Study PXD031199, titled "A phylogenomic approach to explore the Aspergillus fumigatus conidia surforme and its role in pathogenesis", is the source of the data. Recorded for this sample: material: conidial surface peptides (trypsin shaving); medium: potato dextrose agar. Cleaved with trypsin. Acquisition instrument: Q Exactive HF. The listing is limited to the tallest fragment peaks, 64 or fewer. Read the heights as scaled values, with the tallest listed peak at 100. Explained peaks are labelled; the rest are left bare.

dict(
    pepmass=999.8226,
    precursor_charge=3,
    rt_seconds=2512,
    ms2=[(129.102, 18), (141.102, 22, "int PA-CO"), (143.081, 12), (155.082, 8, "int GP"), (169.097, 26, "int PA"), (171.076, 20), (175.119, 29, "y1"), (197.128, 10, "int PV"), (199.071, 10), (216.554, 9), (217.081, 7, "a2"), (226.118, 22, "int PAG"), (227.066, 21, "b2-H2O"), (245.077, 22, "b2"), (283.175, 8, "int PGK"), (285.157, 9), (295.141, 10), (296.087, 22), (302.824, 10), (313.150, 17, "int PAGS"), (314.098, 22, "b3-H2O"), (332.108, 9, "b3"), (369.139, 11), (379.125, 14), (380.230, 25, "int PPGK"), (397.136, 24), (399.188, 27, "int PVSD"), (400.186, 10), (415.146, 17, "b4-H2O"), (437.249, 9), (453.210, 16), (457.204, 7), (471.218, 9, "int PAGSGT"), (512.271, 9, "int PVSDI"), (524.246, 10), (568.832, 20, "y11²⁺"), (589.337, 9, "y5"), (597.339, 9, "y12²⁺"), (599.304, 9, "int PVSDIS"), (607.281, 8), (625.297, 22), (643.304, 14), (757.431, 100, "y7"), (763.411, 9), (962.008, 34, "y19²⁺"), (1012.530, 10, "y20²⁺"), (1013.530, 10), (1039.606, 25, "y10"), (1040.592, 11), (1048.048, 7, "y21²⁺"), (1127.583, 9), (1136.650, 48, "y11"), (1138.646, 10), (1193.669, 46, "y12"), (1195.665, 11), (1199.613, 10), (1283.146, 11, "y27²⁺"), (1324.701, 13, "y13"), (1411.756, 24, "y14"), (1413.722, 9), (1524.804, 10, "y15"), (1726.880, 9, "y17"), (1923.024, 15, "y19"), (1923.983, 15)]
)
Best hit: EDSTPAGSGTATPVSDISMGPPGKPASAQKR (confidence 99%)
Elemental formula: C124H205N37O47S
Precursor error: -1.7 ppm
Order taken from the database: E1-D2, P5-T10, P13-V14, S15-D16, P22-K24, P25-A26, S27-K30